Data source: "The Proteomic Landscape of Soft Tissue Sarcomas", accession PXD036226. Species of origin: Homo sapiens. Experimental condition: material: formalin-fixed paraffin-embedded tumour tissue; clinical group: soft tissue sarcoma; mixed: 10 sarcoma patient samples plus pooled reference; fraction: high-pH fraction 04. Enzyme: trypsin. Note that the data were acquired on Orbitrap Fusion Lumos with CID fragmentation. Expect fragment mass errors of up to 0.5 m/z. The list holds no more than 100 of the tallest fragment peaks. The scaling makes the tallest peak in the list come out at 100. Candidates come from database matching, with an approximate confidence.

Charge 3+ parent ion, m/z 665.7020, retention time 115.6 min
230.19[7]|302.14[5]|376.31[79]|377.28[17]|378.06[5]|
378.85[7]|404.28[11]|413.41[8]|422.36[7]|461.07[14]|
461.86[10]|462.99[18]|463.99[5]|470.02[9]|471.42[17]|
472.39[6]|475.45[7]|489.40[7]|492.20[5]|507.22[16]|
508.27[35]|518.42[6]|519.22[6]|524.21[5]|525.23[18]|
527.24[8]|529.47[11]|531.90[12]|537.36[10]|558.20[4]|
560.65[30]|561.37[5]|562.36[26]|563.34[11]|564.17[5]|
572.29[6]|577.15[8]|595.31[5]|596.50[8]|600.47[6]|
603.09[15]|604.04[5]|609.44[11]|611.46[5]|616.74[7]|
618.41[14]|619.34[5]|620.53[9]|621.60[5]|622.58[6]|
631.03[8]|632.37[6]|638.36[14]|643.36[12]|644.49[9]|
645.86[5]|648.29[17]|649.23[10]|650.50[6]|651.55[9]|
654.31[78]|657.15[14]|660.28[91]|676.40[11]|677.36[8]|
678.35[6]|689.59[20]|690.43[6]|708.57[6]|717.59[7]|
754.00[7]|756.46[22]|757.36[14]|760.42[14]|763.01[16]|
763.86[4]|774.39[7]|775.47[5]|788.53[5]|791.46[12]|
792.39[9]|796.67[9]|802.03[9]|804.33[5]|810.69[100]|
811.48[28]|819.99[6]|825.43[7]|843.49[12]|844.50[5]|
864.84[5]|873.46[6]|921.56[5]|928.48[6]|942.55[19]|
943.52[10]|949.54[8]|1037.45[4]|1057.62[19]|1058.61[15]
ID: (tmt)-LNWLSVDFN(deam)NWK(tmt) - 0.70 / (tmt)-LNWLSVDFNN(deam)WK(tmt) - 0.30
Positional isomers that this scan does not fully resolve.
From protein: Prostaglandin E synthase 3 (PTGES3, Q15185)
Protein positions: 96-107
Protein's organism: Homo sapiens
Peak identities for the leading candidate: 376.31 y1, 377.28 y1 13C, 462.99 b6-H2O²⁺, 527.24 y6²⁺, 529.47 b7²⁺, 562.36 y2, 563.34 y2 13C, 603.09 b8²⁺, 620.53 y8²⁺, 643.36 b3, 651.55 b9-H2O²⁺, 676.40 y3, 756.46 b4, 757.36 b4 13C, 774.39 y4-NH3, 775.47 y4-NH3 13C, 791.46 y4, 810.69 b11²⁺, 825.43 b5-H2O, 843.49 b5, 844.50 b5 13C, 942.55 b6, 943.52 b6 13C, 1057.62 b7, 1058.61 b7 13C